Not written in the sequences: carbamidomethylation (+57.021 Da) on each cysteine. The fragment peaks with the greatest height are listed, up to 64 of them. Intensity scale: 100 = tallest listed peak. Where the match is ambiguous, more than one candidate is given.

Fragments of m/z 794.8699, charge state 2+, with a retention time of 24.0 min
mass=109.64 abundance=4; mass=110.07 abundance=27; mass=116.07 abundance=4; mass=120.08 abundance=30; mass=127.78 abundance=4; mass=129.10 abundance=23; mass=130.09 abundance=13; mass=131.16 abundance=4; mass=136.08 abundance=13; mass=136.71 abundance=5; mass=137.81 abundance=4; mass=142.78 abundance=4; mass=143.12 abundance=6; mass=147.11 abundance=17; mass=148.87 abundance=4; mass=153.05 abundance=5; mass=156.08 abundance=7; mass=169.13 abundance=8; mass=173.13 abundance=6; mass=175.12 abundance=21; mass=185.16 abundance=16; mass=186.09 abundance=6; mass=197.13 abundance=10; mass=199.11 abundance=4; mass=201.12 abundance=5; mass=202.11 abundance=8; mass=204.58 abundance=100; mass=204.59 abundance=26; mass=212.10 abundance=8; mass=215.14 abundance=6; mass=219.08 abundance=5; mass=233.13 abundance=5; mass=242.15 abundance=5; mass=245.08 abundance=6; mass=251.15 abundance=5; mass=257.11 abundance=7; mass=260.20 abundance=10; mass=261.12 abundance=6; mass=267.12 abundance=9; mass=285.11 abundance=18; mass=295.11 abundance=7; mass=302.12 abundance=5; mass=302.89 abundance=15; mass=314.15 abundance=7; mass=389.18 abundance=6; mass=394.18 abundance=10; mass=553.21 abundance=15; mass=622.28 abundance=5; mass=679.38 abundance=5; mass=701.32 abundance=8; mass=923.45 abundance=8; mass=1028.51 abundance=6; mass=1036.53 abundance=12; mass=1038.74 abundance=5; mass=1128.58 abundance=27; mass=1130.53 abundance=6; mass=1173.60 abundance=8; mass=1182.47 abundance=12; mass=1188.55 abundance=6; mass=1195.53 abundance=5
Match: [Delta:H(2)C(2)]-EEMHLEDSANFIK [90%]
Error: +0.8 ppm
Intensity explained: 31%
Taxon: Mus musculus
Measured neutral mass: 1587.725 Da
Stretches of unproven order: E1-E2, E6-D7, S8-N10
Fragment annotation: Imm-H at 110.07, Imm-F at 120.08, y1-H2O at 129.10, y1-NH3 at 130.09, y1 at 147.11, a2 at 257.11, y2 at 260.20, b2 at 285.11, b4 at 553.21, y6 at 679.38, y8 at 923.45, y9 at 1036.53, y10 at 1173.60, b10 at 1182.47

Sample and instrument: Sample organism: Mus musculus. Recorded for this sample: genotype: wild type; treatment: IgG control pull-down. The protease used was trypsin. Run on Q Exactive, fragmented with HCD.